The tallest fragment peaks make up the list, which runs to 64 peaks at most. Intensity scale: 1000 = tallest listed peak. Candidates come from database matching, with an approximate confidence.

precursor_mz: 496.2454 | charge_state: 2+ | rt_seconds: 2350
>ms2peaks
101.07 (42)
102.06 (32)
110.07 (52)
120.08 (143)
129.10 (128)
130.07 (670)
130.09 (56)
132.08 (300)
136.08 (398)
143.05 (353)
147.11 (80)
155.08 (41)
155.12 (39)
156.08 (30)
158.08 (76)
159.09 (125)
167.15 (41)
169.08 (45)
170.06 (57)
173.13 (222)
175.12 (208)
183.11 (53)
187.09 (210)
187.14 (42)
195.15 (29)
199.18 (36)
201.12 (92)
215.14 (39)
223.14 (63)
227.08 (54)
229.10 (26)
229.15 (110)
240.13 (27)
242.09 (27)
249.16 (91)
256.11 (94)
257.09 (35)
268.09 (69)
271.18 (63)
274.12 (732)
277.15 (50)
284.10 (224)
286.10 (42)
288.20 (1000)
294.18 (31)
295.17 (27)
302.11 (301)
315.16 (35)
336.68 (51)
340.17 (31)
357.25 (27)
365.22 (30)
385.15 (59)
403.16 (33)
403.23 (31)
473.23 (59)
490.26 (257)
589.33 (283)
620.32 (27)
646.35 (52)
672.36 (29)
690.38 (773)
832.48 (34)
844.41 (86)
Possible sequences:
1. DWTVSDLR | confident
Chemical formula: C43H66N12O15; Theoretical neutral mass: 990.4771 Da; Intensity explained: 54%; Cleavages seen: 6 of 7; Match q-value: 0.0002; Residues whose order the peaks leave open: D1-W2
Labelled peaks: 175.12 (y(1) +R), 288.20 (y(2) +L), 403.23 (y(3) +D), 490.26 (y(4) +S), 589.33 (y(5) +V), 295.17 (y(5)^2), 690.38 (y(6) +T), 302.11 (b(2) +DW), 403.16 (b(3) +T), 271.18 (y(2)-17), 473.23 (y(4)-17), 672.36 (y(6)-18), 336.68 (y(6)-18^2), 284.10 (b(2)-18), 385.15 (b(3)-18), 274.12 (a(2)), 173.13 (internal TV-28), 183.11 (internal TV-18), 201.12 (internal TV), 159.09 (imm(W))

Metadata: The peptides result from digestion with trypsin. These are HCD spectra acquired on Q Exactive HF.